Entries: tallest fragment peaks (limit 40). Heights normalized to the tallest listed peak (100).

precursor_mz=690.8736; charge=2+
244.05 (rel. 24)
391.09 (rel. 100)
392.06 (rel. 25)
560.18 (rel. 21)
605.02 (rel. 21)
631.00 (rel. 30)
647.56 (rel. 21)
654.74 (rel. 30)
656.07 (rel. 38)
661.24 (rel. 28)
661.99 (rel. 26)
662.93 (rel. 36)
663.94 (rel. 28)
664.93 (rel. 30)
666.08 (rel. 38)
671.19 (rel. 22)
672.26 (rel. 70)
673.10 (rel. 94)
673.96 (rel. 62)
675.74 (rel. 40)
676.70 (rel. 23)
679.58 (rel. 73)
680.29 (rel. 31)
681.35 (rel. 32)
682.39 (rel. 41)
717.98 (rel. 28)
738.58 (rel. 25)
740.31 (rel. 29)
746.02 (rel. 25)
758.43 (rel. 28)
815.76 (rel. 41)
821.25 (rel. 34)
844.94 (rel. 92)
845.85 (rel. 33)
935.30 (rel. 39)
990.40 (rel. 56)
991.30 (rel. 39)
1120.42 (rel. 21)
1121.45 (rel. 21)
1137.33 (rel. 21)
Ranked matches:
1) LFADLWMLFPK: highly likely, 95%
Modified residues: none
Elemental formula: C70H101N13O14S
Matched intensity: 23%
Cleavages seen: 4 of 10
Measured neutral mass: 1379.733 Da
Labelled peaks:
244.05 (rel. 24) y2
391.09 (rel. 100) y3
392.06 (rel. 25) y3 isotope
560.18 (rel. 21) b5
605.02 (rel. 21) ?
631.00 (rel. 30) ?
647.56 (rel. 21) ?
654.74 (rel. 30) ?
656.07 (rel. 38) ?
661.24 (rel. 28) ?
661.99 (rel. 26) ?
662.93 (rel. 36) ?
663.94 (rel. 28) ?
664.93 (rel. 30) ?
666.08 (rel. 38) ?
671.19 (rel. 22) ?
672.26 (rel. 70) ?
673.10 (rel. 94) ?
673.96 (rel. 62) ?
675.74 (rel. 40) ?
676.70 (rel. 23) ?
679.58 (rel. 73) ?
680.29 (rel. 31) ?
681.35 (rel. 32) ?
682.39 (rel. 41) ?
717.98 (rel. 28) ?
738.58 (rel. 25) ?
740.31 (rel. 29) ?
746.02 (rel. 25) ?
758.43 (rel. 28) ?
815.76 (rel. 41) ?
821.25 (rel. 34) y6
844.94 (rel. 92) ?
845.85 (rel. 33) ?
935.30 (rel. 39) ?
990.40 (rel. 56) b8
991.30 (rel. 39) b8 isotope
1120.42 (rel. 21) y9
1121.45 (rel. 21) ?
1137.33 (rel. 21) b9

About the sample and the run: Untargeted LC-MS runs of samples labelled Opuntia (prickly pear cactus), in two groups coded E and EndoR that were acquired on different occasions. Proteolytic enzyme: trypsin. The fragments were produced by CID. Fragment m/z values are accurate only to about 0.5.